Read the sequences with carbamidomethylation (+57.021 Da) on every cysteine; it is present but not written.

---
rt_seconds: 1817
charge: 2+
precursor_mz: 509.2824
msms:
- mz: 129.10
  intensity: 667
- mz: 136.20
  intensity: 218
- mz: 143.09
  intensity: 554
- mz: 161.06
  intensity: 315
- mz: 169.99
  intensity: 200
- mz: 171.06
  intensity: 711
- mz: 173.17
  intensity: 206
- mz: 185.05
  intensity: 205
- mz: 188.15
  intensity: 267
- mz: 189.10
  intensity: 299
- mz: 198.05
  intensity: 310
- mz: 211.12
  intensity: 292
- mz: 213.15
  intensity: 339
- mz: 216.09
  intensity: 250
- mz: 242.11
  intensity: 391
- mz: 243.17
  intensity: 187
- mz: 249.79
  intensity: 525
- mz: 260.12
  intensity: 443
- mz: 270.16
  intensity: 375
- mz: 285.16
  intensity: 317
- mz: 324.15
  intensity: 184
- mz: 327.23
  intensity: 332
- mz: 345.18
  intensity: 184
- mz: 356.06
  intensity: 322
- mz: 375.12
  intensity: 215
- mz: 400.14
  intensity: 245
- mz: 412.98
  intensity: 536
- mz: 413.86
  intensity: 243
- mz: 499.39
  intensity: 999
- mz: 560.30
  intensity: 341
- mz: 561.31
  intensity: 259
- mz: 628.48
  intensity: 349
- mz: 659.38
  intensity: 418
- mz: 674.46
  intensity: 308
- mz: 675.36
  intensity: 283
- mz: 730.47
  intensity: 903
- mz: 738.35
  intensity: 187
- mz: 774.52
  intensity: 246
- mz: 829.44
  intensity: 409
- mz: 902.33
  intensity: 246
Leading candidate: STVAVNADLK (firm, 99%)
PTMs: none | Formula: C43H76N12O16 | Mass error: +0.0 ppm | Bonds covered: 5 of 9 | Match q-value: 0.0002 | Neutral mass: 1016.550 Da | Residues the ladder does not order: S1-T2, N6-A7, D8-K10
Interpreted peaks: y7 (730.47); b2-H2O (171.06); y1-H2O (129.10); a3 or y2 (260.12); y6 (659.38); y8 (829.44); y2-H2O (242.11); b3-H2O (270.16); y5 (560.30); a2 (161.06); b2 (189.10); y3 (375.12)

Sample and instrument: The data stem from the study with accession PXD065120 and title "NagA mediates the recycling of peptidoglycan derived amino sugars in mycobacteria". The sample comes from Mycolicibacterium smegmatis. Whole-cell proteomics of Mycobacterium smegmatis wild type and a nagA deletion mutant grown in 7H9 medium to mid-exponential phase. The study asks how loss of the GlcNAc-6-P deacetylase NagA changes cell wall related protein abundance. Conditions of this sample: material: whole cells; medium: Middlebrook 7H9; time: mid-exponential phase (OD600 0.8); genotype: nagA deletion mutant. Protein digestion was performed with trypsin. Instrument | Orbitrap Fusion. Expect fragment mass errors of up to 0.5 m/z.